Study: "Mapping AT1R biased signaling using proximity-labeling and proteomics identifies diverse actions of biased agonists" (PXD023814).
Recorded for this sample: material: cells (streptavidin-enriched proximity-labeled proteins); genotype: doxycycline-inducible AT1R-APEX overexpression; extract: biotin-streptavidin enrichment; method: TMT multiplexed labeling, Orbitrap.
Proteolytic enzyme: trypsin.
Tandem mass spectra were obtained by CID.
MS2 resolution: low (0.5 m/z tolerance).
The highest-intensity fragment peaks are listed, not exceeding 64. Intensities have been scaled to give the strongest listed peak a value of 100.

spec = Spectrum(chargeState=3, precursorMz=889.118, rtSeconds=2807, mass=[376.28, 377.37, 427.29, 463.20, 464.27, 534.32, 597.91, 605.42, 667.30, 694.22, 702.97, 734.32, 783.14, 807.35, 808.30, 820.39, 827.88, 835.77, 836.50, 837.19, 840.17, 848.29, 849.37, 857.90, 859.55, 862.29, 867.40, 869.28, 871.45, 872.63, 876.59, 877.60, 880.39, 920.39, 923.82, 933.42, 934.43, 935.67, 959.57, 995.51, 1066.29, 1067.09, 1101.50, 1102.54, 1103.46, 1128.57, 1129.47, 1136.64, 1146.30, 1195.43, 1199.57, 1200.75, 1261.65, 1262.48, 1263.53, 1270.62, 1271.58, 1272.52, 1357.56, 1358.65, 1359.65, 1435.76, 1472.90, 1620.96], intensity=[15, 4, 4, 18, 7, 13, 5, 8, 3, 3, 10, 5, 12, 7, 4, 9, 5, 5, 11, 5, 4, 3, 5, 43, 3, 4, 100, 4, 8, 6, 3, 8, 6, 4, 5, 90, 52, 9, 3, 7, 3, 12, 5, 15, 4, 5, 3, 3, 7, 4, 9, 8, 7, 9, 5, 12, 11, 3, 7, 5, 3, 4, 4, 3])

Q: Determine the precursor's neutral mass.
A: The value is 2664.332 Da, the product of (m/z − 1.00728) and 3.

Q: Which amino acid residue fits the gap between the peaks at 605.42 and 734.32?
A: The step is 128.90; glutamate (E) has residue mass 129.04 and matches it.

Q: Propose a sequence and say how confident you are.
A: [+229.1629]-EEFNALPAC[+57.0215]PIQATC[+57.0215]EAASK[+229.1629] (0.99)

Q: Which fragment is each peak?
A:
y1 376.28
y1 isotope 377.37
y2 463.20
y2 isotope 464.27
y3 534.32
y9^2 597.91
y4 605.42
y11^2 702.97
y5 734.32
y12^2 783.14
b5 820.39
y14-18^2 857.90
y14^2 867.40
b6 933.42
b6 isotope 934.43
y7 995.51
b8 1101.50
b19-18^2 1136.64
b9 1261.65

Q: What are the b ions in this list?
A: b5, b6, b8 and b9.

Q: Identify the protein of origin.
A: Receptor-type tyrosine-protein phosphatase alpha (PTPRA, P18433), residues 243 to 262.